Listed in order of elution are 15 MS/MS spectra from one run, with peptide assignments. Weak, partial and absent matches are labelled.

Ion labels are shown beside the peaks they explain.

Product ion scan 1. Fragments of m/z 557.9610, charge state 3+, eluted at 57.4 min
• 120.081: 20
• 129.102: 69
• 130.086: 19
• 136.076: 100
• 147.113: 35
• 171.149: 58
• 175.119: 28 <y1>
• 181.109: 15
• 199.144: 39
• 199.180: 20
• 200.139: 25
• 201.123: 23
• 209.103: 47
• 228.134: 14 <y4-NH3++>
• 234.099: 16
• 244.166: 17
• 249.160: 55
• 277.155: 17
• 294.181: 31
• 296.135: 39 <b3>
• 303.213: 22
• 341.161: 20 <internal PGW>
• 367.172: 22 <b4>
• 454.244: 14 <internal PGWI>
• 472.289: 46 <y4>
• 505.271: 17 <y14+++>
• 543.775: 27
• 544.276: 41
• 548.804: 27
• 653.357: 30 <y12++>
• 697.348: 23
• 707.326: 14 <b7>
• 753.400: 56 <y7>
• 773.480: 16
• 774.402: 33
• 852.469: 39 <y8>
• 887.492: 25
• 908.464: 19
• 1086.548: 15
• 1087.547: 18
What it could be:
1. GTHAPGWIVGSHPSLR | probable, 90%
PTMs: none | Formula: C75H114N24O20 | Monoisotopic mass: 1670.8641 Da | Error: -1.8 ppm | Intensity explained: 28%

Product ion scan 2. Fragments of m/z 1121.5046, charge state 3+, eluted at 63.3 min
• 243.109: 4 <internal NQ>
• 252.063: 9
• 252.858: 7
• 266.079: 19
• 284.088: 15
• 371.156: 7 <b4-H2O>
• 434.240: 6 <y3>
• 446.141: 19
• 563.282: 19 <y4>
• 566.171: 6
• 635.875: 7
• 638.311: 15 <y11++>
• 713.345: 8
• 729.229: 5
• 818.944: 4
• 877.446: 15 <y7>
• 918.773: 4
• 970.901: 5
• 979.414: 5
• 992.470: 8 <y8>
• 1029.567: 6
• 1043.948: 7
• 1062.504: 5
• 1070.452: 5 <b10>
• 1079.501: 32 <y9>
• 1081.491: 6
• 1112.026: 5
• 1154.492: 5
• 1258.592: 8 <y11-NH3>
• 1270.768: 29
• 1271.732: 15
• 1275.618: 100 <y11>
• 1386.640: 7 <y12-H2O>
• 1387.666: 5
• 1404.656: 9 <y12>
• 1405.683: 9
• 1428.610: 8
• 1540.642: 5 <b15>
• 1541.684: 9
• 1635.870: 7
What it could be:
1. DATTNSTNQHPASSQSSNQEPVSDTNVETWK as its M+2 isotope | likely, 80%
2. DATTNSTNQHPASSQSSN(deam)QEPVSDTNVETWK as its M+1 isotope | unlikely, 5%
Deamidation and a 13C precursor both add about 1 Da.
Species: Nematostella vectensis

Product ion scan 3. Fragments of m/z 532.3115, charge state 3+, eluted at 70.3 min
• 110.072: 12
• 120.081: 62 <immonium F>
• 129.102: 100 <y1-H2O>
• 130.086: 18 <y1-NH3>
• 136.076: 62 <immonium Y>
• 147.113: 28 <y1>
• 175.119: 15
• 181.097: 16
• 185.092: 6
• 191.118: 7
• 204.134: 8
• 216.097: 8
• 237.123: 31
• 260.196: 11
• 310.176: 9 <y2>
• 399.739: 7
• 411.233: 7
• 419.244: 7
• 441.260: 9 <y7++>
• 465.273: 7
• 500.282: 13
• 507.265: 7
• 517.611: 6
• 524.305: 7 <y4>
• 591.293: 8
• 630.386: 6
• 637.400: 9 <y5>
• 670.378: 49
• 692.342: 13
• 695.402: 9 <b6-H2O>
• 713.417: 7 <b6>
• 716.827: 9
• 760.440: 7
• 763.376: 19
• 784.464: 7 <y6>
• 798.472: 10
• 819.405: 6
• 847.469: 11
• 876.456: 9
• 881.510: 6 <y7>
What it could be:
1. LKRPMSPFLLTYK as its M+1 isotope | confident, 99%
PTMs: none | Formula: C76H124N18O17S | Monoisotopic mass: 1592.9113 Da | Intensity explained: 51% | Species: Nematostella vectensis

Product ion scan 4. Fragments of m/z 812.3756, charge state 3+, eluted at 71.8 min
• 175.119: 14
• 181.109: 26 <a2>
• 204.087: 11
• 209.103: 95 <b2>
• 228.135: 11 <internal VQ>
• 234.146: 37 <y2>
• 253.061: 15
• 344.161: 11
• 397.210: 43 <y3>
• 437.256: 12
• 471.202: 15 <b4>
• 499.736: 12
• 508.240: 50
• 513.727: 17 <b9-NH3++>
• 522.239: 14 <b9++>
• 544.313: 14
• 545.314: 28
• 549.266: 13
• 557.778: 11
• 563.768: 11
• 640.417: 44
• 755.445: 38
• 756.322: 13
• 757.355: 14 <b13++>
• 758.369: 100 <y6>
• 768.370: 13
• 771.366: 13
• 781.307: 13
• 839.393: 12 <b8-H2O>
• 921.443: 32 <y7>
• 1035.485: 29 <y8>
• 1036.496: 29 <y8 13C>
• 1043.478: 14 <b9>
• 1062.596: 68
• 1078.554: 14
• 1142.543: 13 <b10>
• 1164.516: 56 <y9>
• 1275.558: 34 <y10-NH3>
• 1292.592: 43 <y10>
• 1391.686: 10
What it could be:
1. HAFDKGNSWVQENYPTYYSK as its M+1 isotope | confident, 99%
PTMs: none | Formula: C112H152N28O34 | Monoisotopic mass: 2433.1026 Da | Intensity explained: 60% | Species: Nematostella vectensis

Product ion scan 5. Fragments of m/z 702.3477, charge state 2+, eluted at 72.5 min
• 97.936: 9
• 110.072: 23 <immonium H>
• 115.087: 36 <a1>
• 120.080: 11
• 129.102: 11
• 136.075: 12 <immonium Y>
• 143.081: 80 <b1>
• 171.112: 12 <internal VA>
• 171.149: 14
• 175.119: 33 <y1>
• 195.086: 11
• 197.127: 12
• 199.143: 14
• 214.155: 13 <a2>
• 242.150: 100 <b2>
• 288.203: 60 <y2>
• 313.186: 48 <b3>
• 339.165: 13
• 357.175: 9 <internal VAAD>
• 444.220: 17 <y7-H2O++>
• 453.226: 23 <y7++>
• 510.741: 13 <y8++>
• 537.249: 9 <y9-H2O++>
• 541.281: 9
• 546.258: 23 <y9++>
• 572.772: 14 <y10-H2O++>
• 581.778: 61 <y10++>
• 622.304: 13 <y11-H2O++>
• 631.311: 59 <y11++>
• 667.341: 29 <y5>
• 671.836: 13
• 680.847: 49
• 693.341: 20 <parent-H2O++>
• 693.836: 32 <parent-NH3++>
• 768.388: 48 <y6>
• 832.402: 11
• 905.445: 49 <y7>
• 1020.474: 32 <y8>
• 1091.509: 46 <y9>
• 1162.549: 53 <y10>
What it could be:
1. (carb)-VVAADHTSYELR | probable, 90%
PTMs: carbamylation on the N-terminus | Formula: C60H94N18O21 | Monoisotopic mass: 1402.6841 Da | Error: -2.3 ppm | Intensity explained: 85% | Species: Nematostella vectensis

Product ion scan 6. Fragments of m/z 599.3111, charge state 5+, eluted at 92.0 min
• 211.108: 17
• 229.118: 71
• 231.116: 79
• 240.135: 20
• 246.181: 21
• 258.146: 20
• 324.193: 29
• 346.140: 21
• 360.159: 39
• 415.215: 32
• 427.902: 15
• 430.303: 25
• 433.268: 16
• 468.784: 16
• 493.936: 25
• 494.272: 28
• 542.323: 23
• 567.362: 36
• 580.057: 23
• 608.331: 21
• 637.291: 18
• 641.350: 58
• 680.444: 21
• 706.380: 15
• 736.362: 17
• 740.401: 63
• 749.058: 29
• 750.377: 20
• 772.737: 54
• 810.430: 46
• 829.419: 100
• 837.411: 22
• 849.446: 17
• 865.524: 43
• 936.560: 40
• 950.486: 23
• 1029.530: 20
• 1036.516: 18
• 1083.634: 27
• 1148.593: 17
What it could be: none found

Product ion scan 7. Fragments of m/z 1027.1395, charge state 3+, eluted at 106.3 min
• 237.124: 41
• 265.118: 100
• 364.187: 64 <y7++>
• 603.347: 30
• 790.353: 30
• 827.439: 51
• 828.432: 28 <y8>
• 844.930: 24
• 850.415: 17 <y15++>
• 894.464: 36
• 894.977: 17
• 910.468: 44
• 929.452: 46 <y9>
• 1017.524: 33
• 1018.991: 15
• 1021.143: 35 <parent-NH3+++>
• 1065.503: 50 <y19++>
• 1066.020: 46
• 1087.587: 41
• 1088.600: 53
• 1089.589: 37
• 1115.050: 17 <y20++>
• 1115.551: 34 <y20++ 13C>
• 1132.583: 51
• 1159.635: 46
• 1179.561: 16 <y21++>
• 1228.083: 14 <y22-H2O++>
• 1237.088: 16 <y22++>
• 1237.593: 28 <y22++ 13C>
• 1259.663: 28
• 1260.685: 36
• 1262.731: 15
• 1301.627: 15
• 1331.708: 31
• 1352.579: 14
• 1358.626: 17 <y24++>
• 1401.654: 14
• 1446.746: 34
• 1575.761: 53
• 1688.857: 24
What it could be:
1. GFASNEN(deam)EVAMLDHYVHSFTTGSVEAHK as its M+1 isotope | possible, 55%
2. GFASNENEVAMLDHYVHSFTTGSVEAHK as its M+2 isotope | unlikely, 25%
3. GFASN(deam)ENEVAMLDHYVHSFTTGSVEAHK as its M+1 isotope | unlikely, 10%
Deamidation and a 13C precursor both add about 1 Da.
Species: Nematostella vectensis

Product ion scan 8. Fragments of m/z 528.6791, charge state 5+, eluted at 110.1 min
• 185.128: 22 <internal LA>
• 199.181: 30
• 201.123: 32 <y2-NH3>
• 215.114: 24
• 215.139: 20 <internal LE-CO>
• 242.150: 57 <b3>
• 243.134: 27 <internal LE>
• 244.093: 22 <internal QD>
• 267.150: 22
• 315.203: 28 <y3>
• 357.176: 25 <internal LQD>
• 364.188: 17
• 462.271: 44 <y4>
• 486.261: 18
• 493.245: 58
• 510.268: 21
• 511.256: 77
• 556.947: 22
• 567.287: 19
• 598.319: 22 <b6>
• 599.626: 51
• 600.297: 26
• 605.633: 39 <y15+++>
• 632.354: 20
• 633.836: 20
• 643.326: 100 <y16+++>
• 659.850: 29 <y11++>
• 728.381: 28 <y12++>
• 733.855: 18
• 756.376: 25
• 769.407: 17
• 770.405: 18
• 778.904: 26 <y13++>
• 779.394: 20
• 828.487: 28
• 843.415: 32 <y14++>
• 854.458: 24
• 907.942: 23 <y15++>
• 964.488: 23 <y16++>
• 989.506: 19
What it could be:
1. GLALQDILEETHSYVHRVDFPAK as its M+1 isotope | probable, 90%
PTMs: none | Formula: C119H184N32O36 | Monoisotopic mass: 2637.3551 Da | Intensity explained: 50% | Species: Nematostella vectensis

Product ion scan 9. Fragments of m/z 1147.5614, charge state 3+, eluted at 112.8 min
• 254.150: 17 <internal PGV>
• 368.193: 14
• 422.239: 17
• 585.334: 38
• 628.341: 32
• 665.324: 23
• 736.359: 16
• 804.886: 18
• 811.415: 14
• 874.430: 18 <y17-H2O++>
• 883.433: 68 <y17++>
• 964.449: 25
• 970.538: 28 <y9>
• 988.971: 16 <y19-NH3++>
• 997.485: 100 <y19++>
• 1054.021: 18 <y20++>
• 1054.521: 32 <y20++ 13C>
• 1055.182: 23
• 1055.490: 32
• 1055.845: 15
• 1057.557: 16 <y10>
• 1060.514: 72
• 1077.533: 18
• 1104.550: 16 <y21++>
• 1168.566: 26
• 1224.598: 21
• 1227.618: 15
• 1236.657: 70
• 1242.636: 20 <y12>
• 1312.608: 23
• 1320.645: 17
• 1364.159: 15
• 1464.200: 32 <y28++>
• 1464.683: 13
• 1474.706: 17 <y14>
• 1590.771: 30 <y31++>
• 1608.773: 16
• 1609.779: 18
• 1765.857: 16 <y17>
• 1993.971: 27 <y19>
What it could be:
1. IFPGVN(deam)SSGEMLTIPMPGHTMGQSPEAIASVQR | possible, 55%
2. IFPGVNSSGEMLTIPMPGHTMGQSPEAIASVQR as its M+1 isotope | unlikely, 15%
Deamidation and a 13C precursor both add about 1 Da.

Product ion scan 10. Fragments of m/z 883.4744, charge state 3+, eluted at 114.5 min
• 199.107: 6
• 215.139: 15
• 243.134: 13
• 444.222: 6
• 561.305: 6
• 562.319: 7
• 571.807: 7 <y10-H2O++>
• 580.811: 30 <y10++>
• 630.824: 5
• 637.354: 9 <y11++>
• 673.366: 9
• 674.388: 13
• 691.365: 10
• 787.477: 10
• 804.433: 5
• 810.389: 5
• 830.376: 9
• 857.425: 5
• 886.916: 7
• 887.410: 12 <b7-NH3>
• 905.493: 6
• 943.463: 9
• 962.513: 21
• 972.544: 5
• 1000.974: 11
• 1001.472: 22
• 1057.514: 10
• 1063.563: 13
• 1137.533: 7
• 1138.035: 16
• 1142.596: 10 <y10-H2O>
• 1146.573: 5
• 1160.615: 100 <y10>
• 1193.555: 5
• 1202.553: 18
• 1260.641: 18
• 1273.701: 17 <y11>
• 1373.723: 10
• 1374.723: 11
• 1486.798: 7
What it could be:
1. QFLEIWSQNNIIRSIDVKEADK as its M+2 isotope | unlikely, 30%

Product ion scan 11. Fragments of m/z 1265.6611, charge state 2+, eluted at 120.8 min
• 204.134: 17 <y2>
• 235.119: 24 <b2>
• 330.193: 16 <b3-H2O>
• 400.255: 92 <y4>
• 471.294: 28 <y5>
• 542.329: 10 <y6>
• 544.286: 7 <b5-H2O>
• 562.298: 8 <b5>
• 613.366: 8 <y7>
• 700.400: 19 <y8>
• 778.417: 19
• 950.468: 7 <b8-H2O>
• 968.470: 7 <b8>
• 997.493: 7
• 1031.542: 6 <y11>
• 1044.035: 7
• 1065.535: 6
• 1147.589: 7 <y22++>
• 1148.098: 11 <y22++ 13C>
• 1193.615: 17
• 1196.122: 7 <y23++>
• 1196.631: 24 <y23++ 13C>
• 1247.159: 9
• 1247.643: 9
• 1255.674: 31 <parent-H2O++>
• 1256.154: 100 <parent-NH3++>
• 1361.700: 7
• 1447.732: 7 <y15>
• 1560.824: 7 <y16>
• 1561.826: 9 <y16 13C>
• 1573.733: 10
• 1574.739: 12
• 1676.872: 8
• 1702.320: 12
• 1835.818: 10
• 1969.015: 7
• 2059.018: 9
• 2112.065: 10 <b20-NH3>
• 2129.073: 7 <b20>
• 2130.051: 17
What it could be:
1. HPLVDKYDLSSLESMISAAAPVGK as its M+2 isotope | confident, 99%
PTMs: none | Formula: C112H182N28O36S | Monoisotopic mass: 2527.2992 Da | Intensity explained: 74%

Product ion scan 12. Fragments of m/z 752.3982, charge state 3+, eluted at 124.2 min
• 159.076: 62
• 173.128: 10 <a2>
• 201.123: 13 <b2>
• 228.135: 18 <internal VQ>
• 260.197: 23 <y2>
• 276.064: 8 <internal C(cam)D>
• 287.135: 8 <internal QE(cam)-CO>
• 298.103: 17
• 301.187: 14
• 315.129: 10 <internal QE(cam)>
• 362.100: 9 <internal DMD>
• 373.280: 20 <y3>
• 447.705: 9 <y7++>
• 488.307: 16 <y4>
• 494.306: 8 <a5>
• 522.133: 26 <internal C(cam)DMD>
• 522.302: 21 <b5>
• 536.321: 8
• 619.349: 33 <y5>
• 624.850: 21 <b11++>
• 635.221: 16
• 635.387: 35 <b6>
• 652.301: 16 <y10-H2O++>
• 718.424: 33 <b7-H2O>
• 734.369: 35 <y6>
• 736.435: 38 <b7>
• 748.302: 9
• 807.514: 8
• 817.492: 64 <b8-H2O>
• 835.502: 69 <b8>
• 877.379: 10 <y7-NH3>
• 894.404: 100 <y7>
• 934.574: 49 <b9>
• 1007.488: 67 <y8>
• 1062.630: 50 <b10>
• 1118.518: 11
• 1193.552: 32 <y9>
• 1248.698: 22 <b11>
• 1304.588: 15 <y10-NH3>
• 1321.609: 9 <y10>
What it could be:
1. VTLAHLTVVQE(cam)LC(cam)DMDLLK | probable, 90%
PTMs: carbamidomethylation on E11 and carbamidomethylation on C13 | Formula: C98H167N25O31S2 | Monoisotopic mass: 2254.1701 Da | Error: +1.2 ppm | Intensity explained: 86% | Species: Nematostella vectensis

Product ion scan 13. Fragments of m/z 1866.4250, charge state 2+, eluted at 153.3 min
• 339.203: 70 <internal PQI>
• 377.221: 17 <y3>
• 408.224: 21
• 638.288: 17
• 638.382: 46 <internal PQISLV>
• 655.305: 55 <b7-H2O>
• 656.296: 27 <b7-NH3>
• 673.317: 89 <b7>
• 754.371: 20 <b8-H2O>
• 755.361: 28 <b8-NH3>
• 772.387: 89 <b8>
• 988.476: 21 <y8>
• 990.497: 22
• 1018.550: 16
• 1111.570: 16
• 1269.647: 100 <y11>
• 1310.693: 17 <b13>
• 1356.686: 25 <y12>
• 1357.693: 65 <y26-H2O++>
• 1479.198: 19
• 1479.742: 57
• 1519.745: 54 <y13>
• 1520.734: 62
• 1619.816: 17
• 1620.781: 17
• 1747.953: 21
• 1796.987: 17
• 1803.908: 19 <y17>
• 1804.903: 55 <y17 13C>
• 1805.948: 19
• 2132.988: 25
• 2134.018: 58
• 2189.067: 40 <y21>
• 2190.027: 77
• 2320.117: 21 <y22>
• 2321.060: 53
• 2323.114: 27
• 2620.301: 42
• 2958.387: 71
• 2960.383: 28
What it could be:
1. NVESSGVVPQISLVMGPC(cam)AGGAVYSPAITDFTFMVK as its M+3 isotope | probable, 85%
PTMs: carbamidomethylation on C18 | Formula: C166H262N40O51S3 | Monoisotopic mass: 3727.8300 Da | Intensity explained: 55% | Species: Nematostella vectensis

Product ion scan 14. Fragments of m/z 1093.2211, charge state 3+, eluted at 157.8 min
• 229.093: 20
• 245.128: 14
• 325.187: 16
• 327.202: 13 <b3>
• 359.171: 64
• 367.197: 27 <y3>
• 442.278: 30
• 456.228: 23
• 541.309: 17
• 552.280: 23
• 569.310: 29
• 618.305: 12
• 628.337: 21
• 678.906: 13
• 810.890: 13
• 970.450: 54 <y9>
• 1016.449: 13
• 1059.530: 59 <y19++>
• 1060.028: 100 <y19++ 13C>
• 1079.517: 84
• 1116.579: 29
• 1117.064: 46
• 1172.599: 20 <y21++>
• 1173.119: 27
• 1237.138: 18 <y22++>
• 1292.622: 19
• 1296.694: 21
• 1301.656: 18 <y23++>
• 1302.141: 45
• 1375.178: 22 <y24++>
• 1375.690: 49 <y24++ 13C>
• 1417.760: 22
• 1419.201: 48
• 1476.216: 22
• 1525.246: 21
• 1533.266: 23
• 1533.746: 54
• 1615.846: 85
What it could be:
1. LVNNSFEELIAFQNALKEFVSTANTEYGK as its M+1 isotope | possible, 55%
2. LVNNSFEELIAFQN(deam)ALKEFVSTANTEYGK | unlikely, 20%
3. LVNNSFEELIAFQ(deam)NALKEFVSTANTEYGK | unlikely, 10%
Species: Nematostella vectensis

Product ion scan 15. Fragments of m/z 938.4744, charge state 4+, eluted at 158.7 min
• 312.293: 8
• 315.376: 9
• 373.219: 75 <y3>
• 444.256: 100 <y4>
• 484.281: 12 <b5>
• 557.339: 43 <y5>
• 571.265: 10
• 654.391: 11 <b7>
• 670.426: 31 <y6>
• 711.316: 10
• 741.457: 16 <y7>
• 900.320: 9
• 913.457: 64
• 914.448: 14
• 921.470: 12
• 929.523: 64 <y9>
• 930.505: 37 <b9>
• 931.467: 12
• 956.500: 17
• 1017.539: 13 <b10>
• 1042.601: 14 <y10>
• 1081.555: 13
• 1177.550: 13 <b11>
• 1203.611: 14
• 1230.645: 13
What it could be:
1. VIEAAGLEFSC(cam)PAPFPTTQGVQSMTSLGMALLAPTR as its M+2 isotope | likely, 80%

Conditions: The sample was sourced from Nematostella vectensis. Protease used: trypsin. Acquisition details: instrument Q Exactive, fragmentation HCD.